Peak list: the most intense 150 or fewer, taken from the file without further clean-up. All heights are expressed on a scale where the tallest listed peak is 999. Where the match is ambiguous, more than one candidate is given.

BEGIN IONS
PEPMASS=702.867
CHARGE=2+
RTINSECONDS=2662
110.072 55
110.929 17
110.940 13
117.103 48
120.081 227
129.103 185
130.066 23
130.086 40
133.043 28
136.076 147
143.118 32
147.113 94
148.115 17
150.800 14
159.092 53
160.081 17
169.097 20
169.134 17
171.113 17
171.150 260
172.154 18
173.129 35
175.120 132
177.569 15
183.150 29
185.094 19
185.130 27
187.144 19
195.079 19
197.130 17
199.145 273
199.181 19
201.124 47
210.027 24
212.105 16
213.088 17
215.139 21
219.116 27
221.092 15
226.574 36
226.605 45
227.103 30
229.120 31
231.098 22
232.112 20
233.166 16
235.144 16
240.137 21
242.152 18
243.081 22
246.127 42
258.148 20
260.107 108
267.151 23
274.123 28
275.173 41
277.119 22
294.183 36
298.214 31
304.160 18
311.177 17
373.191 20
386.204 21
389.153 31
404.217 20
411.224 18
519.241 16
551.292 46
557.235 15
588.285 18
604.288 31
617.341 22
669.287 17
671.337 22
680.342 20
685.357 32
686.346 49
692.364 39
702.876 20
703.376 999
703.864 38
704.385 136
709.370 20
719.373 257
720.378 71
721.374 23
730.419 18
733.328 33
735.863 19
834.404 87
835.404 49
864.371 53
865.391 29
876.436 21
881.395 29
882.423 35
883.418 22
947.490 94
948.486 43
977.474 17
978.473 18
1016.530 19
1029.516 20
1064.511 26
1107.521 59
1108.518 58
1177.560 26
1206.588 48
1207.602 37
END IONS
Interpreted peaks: {"147.113": "y1", "275.173": "y2", "404.217": "y3", "551.292": "y4", "719.373": "y6", "834.404": "y7", "947.490": "y8", "1107.521": "y9", "1206.588": "y10", "199.145": "b2", "298.214": "b3", "129.103": "y1-H2O", "130.086": "y1-NH3", "258.148": "y2-NH3", "386.204": "y3-H2O", "171.150": "a2", "169.097": "int PA", "185.094": "int DP-CO", "201.124": "int ID-CO", "213.088": "int DP", "219.116": "int AF", "229.120": "int ID", "232.112": "int VC(cam)-CO", "246.127": "int C(cam)I-CO", "260.107": "int VC(cam)", "274.123": "int C(cam)I", "277.119": "int FE", "373.191": "int VC(cam)I", "389.153": "int C(cam)ID", "120.081": "F immonium", "133.043": "C(cam) immonium", "148.115": "y1 isotope", "172.154": "a2 isotope", "720.378": "y6 isotope", "721.374": "y6 2nd isotope", "835.404": "y7 isotope", "948.486": "y8 isotope", "1108.518": "y9 isotope"}
Candidate: VVVC(cam)IDPAFEQK
Assignment confidence: 99%
PTMs: carbamidomethylation on C4
Formula: C63H101N15O19S
Calculated mass: 1403.7119 Da
Matched intensity: 45%
Cleavages seen: 9 of 11
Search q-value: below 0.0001
Observed mass: 1403.719 Da
Order not shown by the fragments: P7-A8

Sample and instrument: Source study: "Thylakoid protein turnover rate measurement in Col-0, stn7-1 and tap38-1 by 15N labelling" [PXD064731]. The sample was taken from Arabidopsis thaliana. The sample: strain: Col-0; genotype: wild type; treatment: 15N metabolic labelling. Digestion enzyme: trypsin. These are HCD spectra acquired on Orbitrap Exploris 240.